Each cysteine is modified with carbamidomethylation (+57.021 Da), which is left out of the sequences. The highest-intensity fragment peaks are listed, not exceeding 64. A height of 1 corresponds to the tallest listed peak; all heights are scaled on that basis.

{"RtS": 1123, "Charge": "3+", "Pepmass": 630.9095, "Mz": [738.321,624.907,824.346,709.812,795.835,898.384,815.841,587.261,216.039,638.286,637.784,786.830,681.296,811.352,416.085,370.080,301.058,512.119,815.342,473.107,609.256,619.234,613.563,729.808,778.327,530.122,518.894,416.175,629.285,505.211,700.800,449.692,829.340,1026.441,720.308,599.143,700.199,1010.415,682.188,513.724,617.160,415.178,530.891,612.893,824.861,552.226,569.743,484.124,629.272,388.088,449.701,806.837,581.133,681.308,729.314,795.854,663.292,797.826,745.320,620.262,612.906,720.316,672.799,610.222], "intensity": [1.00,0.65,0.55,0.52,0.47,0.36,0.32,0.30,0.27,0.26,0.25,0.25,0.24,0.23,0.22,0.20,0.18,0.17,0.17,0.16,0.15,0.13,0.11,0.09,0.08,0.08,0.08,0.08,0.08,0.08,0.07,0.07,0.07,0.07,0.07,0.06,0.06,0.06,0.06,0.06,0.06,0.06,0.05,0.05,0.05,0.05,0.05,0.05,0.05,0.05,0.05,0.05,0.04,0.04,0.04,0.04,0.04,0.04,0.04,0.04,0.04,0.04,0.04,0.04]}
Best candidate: Y[Phospho]GDGGSTFQSTTGHCVH, confident, 99%
Chemical formula: C75H108N23O31PS; Mass error: +1.4 ppm; Backbone bonds with an ion: 12 of 16; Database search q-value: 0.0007; Protein's organism: Homo sapiens; Specificity: one end was not made by the enzyme
Peak identities: y(14)++ = 738.321; p-H2O+++ = 624.907; y(16)++ = 824.346; y(13)++ = 709.812; y(15)++ = 795.835; y(8) = 898.384; y(16)-H2O++ iso1 = 815.841; y(10)++ = 587.261; a(1) = 216.039; y(11)++ iso1 = 638.286; y(11)++ = 637.784; y(15)-H2O++ = 786.830; y(12)++ = 681.296; y(7) = 811.352; b(3) = 416.085; b(2) = 301.058; b(5)-H2O = 512.119; y(16)-H2O++ = 815.342; b(4) = 473.107; y(5) = 609.256; y(14)-NH3++ = 729.808; y(9)-NH3++ = 505.211; y(13)-H2O++ = 700.800; y(8)++ = 449.692; y(9) = 1026.441; b(7)-H2O = 700.199; y(9)++ = 513.724; b(6) = 617.160; y(3) = 415.178; y(15)+++ = 530.891; y(11)-NH3++ = 629.272; a(3) = 388.088; y(14)-H2O++ = 729.314

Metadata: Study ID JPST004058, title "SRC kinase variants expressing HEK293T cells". The biological source of the sample is Homo sapiens. Sample conditions: strain: HEK293T; material: cell lysate; extract: TiO2 phosphopeptide enrichment. Proteolysis: trypsin.